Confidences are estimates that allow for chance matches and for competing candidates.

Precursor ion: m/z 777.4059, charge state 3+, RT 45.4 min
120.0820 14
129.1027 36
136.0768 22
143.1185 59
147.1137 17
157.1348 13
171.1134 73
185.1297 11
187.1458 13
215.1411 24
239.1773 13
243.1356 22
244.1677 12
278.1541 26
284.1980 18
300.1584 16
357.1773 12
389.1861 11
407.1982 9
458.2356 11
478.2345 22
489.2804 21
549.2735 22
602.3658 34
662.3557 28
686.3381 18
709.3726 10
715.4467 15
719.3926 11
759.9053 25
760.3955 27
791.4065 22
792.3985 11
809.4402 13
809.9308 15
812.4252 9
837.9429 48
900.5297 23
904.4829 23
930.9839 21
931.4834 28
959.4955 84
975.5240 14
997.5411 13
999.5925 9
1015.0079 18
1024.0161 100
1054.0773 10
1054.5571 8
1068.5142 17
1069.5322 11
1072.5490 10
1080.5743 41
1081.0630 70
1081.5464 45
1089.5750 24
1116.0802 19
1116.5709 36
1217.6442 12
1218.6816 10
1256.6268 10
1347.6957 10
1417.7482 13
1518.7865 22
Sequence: VAIEGWGVTAEKNALELAAEMK
Confidence: fairly high
Modifications: none
Chemical formula: C103H168N26O33S
Calculated monoisotopic mass: 2329.1988 Da
Precursor error: -1.2 ppm
Explained intensity: 61%
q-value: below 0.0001
Source protein: 1-(5-phosphoribosyl)-5-[(5-phosphoribosylamino)methylideneamino] imidazole-4-carboxamide isomerase (hisA, A0A1M6IUJ5)
Protein positions: 135-156
Identified fragments: 129.1027 is y1-18, 143.1185 is a2, 147.1137 is y1, 157.1348 is int AI-28, 171.1134 is b2, 185.1297 is int AI, 215.1411 is int IE-28, 243.1356 is int IE, 278.1541 is y2, 284.1980 is b3, 300.1584 is int IEG, 389.1861 is y3-18, 407.1982 is y3, 478.2345 is y4, 549.2735 is y5, 662.3557 is y6, 709.3726 is y13^2+, 759.9053 is y14^2+, 791.4065 is y7, 809.4402 is y15^2+, 812.4252 is b8, 837.9429 is y16^2+, 904.4829 is y8, 930.9839 is y17^2+, 931.4834 is y17^2+ isotope, 959.4955 is y18^2+, 975.5240 is y9, 1015.0079 is y19-18^2+, 1024.0161 is y19^2+, 1072.5490 is y10-17, 1089.5750 is y10, 1116.0802 is y21^2+, 1417.7482 is y13, 1518.7865 is y14

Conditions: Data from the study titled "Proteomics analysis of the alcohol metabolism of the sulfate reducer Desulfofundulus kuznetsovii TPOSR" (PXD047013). Taxonomy: Desulfofundulus sp. TPOSR. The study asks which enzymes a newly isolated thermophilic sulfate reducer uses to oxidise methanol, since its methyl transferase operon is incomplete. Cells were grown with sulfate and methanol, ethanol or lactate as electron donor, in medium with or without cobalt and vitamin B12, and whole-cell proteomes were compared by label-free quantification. Experimental condition: strain: TPOSR (DSM 110707); genome: GCF_011393055.1; material: cells; treatment: lactate (20 mM) as electron donor; time: mid-exponential phase. Protease used: trypsin. Mass spectrometer: Orbitrap Exploris 480. Fragmentation method: HCD.